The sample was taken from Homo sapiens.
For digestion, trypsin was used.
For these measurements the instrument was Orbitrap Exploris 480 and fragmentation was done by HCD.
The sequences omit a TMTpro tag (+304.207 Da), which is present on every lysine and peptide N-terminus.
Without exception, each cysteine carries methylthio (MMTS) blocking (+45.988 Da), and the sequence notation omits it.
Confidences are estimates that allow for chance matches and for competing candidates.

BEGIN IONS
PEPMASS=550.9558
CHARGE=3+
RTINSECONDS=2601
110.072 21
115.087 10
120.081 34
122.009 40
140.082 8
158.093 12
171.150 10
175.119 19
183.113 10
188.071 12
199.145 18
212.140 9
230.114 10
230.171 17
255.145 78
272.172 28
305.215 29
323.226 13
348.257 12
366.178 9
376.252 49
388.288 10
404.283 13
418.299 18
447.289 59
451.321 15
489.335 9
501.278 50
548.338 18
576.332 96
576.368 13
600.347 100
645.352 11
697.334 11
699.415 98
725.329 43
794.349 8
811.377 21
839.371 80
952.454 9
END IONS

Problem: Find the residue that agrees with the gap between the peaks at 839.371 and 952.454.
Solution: The gap equals 113.083 and corresponds to leucine or isoleucine (L/I), which has a residue mass of 113.084.

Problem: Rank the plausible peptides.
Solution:
1. AAECNIVVTQPR [very high]

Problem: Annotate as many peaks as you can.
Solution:
| m/z | ion |
|---|---|
| 158.093 | y1-NH3 |
| 171.150 | VV-CO internal |
| 175.119 | y1 |
| 199.145 | VV internal |
| 230.114 | TQ internal |
| 255.145 | y2-NH3 |
| 272.172 | y2 |
| 305.215 | tag ion |
| 348.257 | a1 |
| 376.252 | b1 |
| 447.289 | b2 |
| 501.278 | y4 |
| 548.338 | a3 |
| 576.332 | b3 |
| 600.347 | y5 |
| 697.334 | a4 |
| 699.415 | y6 |
| 725.329 | b4 |
| 811.377 | a5 |
| 839.371 | b5 |
| 952.454 | b6 |

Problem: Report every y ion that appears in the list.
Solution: y1, y2, y4, y5 and y6.

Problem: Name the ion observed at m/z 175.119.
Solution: Identity of m/z 175.119: y1 - the last residue (R), charge 1+.

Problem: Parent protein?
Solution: ATP-dependent RNA helicase A (DHX9, Q08211), residues 435 to 446.

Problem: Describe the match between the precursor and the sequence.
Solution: m/z (calc) = 550.9591; error = -5.9 ppm.